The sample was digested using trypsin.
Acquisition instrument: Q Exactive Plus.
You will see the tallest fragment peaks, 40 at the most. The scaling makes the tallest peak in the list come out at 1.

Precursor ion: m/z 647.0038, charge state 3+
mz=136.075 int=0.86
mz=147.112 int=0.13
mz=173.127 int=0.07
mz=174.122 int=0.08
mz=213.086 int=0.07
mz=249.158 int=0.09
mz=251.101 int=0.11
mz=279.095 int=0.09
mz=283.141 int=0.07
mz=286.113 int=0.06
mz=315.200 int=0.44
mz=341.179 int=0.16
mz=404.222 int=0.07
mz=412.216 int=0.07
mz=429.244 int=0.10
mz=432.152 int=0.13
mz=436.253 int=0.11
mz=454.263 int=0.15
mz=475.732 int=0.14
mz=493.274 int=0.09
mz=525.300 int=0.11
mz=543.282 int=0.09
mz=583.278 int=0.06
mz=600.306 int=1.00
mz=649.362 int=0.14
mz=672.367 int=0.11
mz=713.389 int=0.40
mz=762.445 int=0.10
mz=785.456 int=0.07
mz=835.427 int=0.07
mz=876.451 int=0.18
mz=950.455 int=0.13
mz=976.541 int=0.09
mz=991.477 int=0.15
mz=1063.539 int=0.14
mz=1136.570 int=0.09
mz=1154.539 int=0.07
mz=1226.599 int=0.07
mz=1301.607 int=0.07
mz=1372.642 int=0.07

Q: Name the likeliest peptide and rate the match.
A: IPDKLAFYDYIGNNPAK (prob. 0.99)

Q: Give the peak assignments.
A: y6 600.31 | immonium Y 136.08 | y3 315.20 | y7 713.39 | y8 876.45 | internal-PDK 341.18 | y9 991.48 | b4 454.26 | b9 1063.54 | y1 147.11 | internal-PDKLAF 672.37 | internal-YD-CO 251.10 | b4-H2O 436.25 | internal-PDKLA 525.30 | y4 429.24 | internal-YD 279.10 | y5 543.28 | y12 1372.64 | y4-NH3 412.22 | b10 1226.60 | b7 785.46 | internal-PD 213.09 | y10 1154.54 | y11 1301.61 | y6-NH3 583.28 | internal-GNN 286.11

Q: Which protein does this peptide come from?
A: Photosystem II CP47 reaction center protein (psbB, A0A6B9XNA4), residues 305 to 321.

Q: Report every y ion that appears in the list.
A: y1, y3, y4, y5, y6, y7, y8, y9, y10, y11 and y12.

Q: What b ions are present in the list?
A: b4, b7, b9 and b10.